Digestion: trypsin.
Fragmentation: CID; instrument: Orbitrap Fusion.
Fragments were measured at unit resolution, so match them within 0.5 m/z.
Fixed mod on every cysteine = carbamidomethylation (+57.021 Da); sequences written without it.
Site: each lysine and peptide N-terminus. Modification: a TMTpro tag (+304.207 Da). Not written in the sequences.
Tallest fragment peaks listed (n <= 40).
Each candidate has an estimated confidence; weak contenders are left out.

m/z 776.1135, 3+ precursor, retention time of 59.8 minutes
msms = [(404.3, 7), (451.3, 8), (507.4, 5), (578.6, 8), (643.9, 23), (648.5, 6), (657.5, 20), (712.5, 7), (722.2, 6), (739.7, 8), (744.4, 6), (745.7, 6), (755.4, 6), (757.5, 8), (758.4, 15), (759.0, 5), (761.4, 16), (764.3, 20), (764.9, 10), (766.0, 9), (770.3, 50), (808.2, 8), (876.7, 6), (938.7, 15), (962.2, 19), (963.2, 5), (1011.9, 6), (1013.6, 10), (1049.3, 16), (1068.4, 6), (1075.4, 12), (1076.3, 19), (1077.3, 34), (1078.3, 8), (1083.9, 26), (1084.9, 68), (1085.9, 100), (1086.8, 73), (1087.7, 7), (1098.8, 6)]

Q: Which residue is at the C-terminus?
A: K = lysine.

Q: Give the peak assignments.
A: y1 (451.3) | y4 (1098.8) | y7²⁺ (657.5) | y9²⁺ (757.5) | y10²⁺ (808.2) | y11²⁺ (876.7) | y13²⁺ (962.2) | b1 (404.3) | b4 (712.5) | b7 (1013.6) | b7²⁺ (507.4) | b13²⁺ (938.7) | y7-H2O²⁺ (648.5) | precursor-H2O³⁺ (770.3)

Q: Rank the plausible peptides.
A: VGNHTAEGTGTNKK (prob. 99%)

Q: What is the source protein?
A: Double-stranded RNA-binding protein Staufen homolog 1 (STAU1, O95793), residues 325 to 338.

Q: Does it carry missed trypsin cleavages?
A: missed=1; after K13.

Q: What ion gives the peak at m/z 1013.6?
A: The peak at m/z 1013.6 is b7: the first 7 residues (VGNHTAE), charge 1+.

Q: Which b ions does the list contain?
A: b1, b4, b7 and b13.